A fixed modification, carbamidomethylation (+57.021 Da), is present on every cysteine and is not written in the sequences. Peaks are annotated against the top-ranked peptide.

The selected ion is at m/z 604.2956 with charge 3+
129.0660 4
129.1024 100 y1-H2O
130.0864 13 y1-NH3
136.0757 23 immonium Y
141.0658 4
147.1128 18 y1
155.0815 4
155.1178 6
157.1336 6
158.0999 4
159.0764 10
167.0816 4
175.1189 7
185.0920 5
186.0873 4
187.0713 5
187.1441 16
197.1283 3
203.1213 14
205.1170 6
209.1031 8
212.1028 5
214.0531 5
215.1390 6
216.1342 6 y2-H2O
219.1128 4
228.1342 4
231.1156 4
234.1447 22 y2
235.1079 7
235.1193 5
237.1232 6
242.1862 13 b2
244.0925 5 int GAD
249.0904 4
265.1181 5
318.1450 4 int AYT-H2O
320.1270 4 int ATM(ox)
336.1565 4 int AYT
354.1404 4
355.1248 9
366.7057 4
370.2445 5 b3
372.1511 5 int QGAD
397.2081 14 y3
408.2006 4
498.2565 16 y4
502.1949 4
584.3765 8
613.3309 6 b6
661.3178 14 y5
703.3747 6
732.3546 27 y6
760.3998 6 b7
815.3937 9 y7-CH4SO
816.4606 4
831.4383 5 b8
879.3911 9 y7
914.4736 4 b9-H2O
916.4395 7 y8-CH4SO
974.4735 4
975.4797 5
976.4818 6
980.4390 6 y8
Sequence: LKQGADFATM(ox)AYTYSK
Match confidence: 99%
Other candidates: -
Modified residues: oxidation on M10
Explained intensity: 61%
Backbone bonds with an ion: 12 of 15
Protein match: Chaperone SurA (surA, B6EL50)
Residues: 207-222
Organism: Aliivibrio salmonicida
Neutral mass: 1809.865 Da
Order taken from the database: L1-K2, G4-D6

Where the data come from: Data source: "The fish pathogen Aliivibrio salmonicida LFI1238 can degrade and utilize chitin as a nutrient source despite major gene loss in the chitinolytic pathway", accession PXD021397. Source organism: Aliivibrio salmonicida LFI1238. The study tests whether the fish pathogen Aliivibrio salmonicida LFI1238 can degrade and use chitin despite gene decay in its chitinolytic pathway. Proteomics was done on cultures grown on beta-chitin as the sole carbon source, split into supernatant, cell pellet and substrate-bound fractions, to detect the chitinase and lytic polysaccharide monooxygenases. Sample details: strain: LFI1238; medium: minimal medium with 1% beta-chitin as sole carbon source; time: mid-exponential phase. The peptides result from digestion with trypsin. For these measurements the instrument was Q Exactive and fragmentation was done by HCD.